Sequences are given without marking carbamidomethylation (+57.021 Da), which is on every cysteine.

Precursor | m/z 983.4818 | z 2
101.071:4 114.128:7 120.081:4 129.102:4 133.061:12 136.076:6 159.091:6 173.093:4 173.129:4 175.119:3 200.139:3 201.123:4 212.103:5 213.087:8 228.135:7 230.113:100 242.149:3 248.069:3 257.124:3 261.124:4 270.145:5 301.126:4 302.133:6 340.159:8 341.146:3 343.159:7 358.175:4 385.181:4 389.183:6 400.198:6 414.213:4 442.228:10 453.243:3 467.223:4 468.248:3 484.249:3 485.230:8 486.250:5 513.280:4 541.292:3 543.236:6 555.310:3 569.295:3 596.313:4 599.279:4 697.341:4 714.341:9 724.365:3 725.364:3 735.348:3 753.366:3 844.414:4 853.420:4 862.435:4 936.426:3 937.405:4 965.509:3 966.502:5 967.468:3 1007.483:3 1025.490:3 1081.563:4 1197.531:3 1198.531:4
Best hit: TAELATQFYINPATSQPN
ID confidence: confident
Mods: none
Elemental formula: C87H132N22O30
Monoisotopic mass: 1964.9480 Da
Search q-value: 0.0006
Specificity: one end was not made by the enzyme
Matched peaks:
101.071	imm(Q)
120.081	imm(F)
133.061	y1
136.076	imm(Y)
173.093	b2
200.139	IN-CO internal
212.103	y2-H2O
213.087	y2-NH3
228.135	IN internal
230.113	y2
270.145	PAT internal
302.133	b3
340.159	y3-H2O
341.146	y3-NH3
358.175	y3
468.248	b5-H2O
486.250	b5
569.295	b6-H2O
599.279	y6-H2O
697.341	b7-H2O
714.341	y7
844.414	b8-H2O
862.435	b8
1007.483	b9-H2O
1025.490	b9

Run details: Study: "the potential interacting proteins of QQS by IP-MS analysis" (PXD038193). The sample was obtained from Arabidopsis thaliana. Recorded for this sample: material: anthers; time: flower stage 12-15; genotype: wild type; extract: anti-FLAG immunoprecipitation. Proteolysis was carried out with trypsin. Tandem mass spectra were obtained on LTQ by means of HCD fragmentation.